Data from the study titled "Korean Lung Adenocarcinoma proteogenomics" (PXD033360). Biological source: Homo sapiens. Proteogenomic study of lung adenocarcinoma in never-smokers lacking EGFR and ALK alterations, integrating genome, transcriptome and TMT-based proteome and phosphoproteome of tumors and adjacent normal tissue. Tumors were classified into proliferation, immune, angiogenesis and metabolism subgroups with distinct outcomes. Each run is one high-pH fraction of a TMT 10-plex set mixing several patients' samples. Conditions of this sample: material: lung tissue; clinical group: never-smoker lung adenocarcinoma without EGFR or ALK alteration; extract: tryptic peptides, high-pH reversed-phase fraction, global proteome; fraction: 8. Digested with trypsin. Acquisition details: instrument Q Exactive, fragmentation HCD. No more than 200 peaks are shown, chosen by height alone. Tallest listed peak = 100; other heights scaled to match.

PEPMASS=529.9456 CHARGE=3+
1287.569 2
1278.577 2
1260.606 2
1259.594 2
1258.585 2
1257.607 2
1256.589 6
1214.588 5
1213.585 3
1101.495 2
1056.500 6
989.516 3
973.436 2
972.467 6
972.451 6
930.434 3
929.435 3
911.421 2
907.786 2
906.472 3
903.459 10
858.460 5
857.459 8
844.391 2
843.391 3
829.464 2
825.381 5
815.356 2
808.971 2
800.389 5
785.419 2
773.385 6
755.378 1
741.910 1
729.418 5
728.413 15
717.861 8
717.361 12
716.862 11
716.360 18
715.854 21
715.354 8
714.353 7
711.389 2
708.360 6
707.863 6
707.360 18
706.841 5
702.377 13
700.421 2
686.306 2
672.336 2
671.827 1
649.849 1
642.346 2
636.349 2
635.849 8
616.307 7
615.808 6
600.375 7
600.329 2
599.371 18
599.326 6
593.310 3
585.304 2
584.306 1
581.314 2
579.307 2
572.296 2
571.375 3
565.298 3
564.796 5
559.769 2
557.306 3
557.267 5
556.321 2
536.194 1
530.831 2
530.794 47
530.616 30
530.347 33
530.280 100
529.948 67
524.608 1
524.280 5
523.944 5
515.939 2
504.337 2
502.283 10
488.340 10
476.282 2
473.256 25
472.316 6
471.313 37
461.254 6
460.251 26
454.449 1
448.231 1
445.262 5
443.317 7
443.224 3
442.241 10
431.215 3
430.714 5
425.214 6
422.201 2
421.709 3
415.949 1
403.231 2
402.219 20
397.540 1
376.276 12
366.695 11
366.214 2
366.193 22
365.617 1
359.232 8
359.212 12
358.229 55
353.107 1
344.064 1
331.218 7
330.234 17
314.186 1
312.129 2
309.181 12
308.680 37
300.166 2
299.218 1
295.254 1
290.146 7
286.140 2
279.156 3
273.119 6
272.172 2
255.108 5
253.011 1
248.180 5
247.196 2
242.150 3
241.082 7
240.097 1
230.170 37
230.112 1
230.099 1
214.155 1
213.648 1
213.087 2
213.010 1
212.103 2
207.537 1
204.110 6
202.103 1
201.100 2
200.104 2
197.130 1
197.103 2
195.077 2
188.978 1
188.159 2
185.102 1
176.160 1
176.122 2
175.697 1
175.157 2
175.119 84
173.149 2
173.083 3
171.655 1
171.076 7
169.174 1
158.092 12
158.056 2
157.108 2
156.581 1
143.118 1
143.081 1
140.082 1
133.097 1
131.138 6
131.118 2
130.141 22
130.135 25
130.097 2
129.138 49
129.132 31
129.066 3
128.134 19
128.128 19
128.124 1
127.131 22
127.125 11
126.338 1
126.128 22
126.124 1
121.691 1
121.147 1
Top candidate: (+229.16)-QLQEEDRGIDR
Confidence in the match: 99%
Modified residues: a TMT 6/10/11-plex tag on the N-terminus | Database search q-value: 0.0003 | From protein: Calcium uniporter protein, mitochondrial (MCU, Q8NE86) | Observed mass: 1586.815 Da | Order not shown by the fragments: none
Annotated peaks:
530.280  precursor+++ 13C
175.119  y1
529.948  precursor+++
358.229  b1
129.138  reporter ion
230.170  whole tag
471.313  b2
308.680  y5++
129.132  reporter ion
530.616  precursor+++ 13C2
460.251  y4
130.135  reporter ion
366.193  y6++
127.131  reporter ion
130.141  reporter ion
126.128  reporter ion
128.134  reporter ion
128.128  reporter ion
599.371  b3
707.360  b10++
330.234  a1
728.413  b4
158.092  y1-NH3
309.181  y5++ 13C
366.695  y6++ 13C
127.125  reporter ion
442.241  y4-H2O
359.232  b1 13C
857.459  b5
290.146  y2
600.375  b3 13C
443.317  a2
616.307  y10++ 13C
714.353  y6-NH3
472.316  b2 13C
707.863  b10++ 13C
615.808  y10++
273.119  y2-NH3
708.360  b10++ 13C2
461.254  y4 13C
599.326  y5-NH3
131.138  reporter ion
564.796  b7++
430.714  y7++
729.418  b4 13C
523.944  precursor-H2O+++
524.280  precursor-H2O+++ 13C
858.460  b5 13C
242.150  internal LQ
1213.585  y10-NH3
443.224  y4-NH3
431.215  y7++ 13C
421.709  y7-H2O++
571.375  a3
565.298  b7++ 13C
843.391  y7-NH3
593.310  b8++
300.166  y5-NH3++
700.421  a4
600.329  y5-NH3 13C
176.122  y1 13C
844.391  y7-NH3 13C
403.231  y3
829.464  a5
157.108  y1-H2O
286.140  internal GID
711.389  b4-NH3
422.201  y7-NH3++
214.155  internal LQ-CO
649.849  b9++
584.306  b8-H2O++
126.124  reporter ion
128.124  reporter ion